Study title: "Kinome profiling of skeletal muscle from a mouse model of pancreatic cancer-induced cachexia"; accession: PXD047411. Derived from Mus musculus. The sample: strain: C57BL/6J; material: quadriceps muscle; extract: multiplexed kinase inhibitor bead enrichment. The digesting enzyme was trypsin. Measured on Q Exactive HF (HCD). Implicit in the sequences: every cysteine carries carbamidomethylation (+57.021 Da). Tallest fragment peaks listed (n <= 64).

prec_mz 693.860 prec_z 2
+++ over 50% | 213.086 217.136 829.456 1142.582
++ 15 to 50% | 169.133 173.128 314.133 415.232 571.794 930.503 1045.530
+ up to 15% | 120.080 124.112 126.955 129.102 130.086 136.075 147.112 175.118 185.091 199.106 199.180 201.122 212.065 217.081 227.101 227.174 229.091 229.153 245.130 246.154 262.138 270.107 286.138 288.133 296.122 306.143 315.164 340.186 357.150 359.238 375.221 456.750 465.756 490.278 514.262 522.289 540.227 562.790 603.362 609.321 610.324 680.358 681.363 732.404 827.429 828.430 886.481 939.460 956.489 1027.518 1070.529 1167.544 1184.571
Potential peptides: {"IMPDTPEIMLAR": 0.99}
Modifications: none; Monoisotopic mass: 1385.7047 Da; Matched intensity: 69%; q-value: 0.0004; Protein's organism: Mus musculus; Measured neutral mass: 1385.705 Da; Cleavage: one end was not made by the enzyme; Order not fixed by the main ion series: I1-M2
Assigned peaks: 175.12 -> y1, 185.09 -> int. PD-CO, 199.11 -> int. TP, 213.09 -> int. PD, 217.08 -> int. DT, 217.14 -> a2, 227.10 -> int. PE, 245.13 -> b2, 246.15 -> y2, 296.12 -> int. PDT-H2O, 314.13 -> int. PDT, 340.19 -> int. PEI, 359.24 -> y3, 415.23 -> y7++, 456.75 -> y8-H2O++, 465.76 -> y8++, 490.28 -> y4, 514.26 -> y9-H2O++, 540.23 -> int. PDTPE, 562.79 -> y10-H2O++, 571.79 -> y10++, 603.36 -> y5, 732.40 -> y6, 829.46 -> y7, 930.50 -> y8, 1027.52 -> y9-H2O, 1045.53 -> y9, 1142.58 -> y10